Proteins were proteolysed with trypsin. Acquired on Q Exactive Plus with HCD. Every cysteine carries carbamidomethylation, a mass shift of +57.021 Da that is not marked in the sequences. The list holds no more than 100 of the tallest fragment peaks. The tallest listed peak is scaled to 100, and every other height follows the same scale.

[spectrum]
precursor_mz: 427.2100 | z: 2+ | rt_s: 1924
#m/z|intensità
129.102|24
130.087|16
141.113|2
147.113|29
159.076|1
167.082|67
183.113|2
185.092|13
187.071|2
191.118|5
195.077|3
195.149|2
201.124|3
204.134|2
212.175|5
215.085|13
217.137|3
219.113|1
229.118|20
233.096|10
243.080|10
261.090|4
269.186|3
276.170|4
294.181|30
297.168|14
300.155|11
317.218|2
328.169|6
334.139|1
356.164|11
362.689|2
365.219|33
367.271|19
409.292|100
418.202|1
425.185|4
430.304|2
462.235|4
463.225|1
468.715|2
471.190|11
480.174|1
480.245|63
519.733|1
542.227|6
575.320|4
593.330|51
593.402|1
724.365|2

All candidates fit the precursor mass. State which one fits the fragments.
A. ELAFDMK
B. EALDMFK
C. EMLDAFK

C, EMLDAFK.

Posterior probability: 0.99
Annotation: y(4) 480.245; y(5) 593.330; y(3) 365.219; y(2) 294.181; y(1) 147.113; y(1)-H2O 129.102; LD internal 229.118; y(1)-NH3 130.087; y(5)++ 297.168; b(4)-H2O 471.190; b(3)-H2O 356.164; LDA internal 300.155; b(2)-H2O 243.080; a(2) 233.096; b(5)-H2O 542.227; AF-CO internal 191.118; y(2)-H2O 276.170; b(2) 261.090; y(5)-H2O 575.320; y(4)-H2O 462.235; LD-CO internal 201.124; y(6) 724.365; y(6)++ 362.689; DA internal 187.071; DA-CO internal 159.076; AF internal 219.113; DAF internal 334.139; parent-H2O++ 418.202